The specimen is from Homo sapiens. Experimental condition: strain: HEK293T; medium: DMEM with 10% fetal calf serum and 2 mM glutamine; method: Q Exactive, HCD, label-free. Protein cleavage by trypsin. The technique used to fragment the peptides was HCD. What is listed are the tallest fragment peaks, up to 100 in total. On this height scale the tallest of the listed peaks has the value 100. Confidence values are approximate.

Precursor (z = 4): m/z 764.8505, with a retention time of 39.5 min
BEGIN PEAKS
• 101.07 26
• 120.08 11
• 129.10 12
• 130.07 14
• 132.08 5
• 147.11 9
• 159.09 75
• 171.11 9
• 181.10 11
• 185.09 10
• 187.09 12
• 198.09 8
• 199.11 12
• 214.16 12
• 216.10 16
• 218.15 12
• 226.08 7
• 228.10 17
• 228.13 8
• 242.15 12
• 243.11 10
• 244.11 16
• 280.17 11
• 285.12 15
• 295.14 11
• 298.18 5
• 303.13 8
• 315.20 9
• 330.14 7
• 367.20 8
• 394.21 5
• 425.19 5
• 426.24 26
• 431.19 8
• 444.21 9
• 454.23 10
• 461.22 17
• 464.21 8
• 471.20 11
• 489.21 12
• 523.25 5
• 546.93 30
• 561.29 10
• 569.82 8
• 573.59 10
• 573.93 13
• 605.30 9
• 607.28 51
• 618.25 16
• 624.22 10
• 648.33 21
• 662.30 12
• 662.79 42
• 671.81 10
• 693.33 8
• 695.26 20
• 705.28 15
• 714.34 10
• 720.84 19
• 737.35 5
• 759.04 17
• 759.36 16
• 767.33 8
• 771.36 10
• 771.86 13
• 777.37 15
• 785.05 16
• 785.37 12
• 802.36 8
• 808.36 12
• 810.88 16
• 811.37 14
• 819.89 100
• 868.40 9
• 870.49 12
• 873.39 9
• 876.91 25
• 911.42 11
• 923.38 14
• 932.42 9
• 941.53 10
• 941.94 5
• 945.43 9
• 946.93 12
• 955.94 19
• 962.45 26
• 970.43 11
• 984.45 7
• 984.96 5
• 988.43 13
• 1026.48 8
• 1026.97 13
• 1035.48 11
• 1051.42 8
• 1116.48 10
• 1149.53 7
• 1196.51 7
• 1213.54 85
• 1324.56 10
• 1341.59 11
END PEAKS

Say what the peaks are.
- 147.11: y1
- 218.15: y2
- 605.30: y5
- 873.39: y7
- 1116.48: y10
- 1213.54: y11
- 607.28: y11++
- 1341.59: y12
- 720.84: y13++
- 771.36: y14++
- 819.89: y15++
- 546.93: y15+++
- 876.91: y16++
- 984.45: y18++
- 303.13: b4
- 489.21: b5
- 618.25: b6
- 705.28: b7
- 988.43: b10
- 129.10: y1-H2O
- 1196.51: y11-NH3
- 1324.56: y12-NH3
- 662.30: y12-H2O++
- 662.79: y12-NH3++
- 810.88: y15-H2O++
- 811.37: y15-NH3++
- 868.40: y16-NH3++
- 932.42: y17-NH3++
- 1026.48: y19-NH3++
- 228.10: b3-H2O
- 285.12: b4-H2O
- 471.20: b5-H2O
- 970.43: b10-H2O
- 461.22: a5
- 171.11: int PT-CO
- 181.10: int PT-H2O
- 185.09: int SP
- 198.09: int SQ-H2O
- 199.11: int PT
- 216.10: int SQ
- 228.13: int VQ
- 243.11: int QN
- 244.11: int GW
- 280.17: int PTV-H2O
- 298.18: int PTV
- 330.14: int SQN
- 426.24: int PTVQ
- 431.19: int TSQN
- 101.07: imm Q
- 159.09: imm W
- 771.86: y14++ 13C

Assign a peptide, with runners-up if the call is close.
{"GSTGWESPSVTSQNPTVQPGGEHMNSWAK": "99%"}

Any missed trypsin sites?
Zero missed sites.

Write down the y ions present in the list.
y1, y2, y5, y7, y10, y11, y12, y13, y14, y15, y16 and y18.

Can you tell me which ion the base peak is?
The peak at m/z 819.89 is y15++: the last 15 residues (PTVQPGGEHMNSWAK), charge 2+.

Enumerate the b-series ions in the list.
b4, b5, b6, b7 and b10.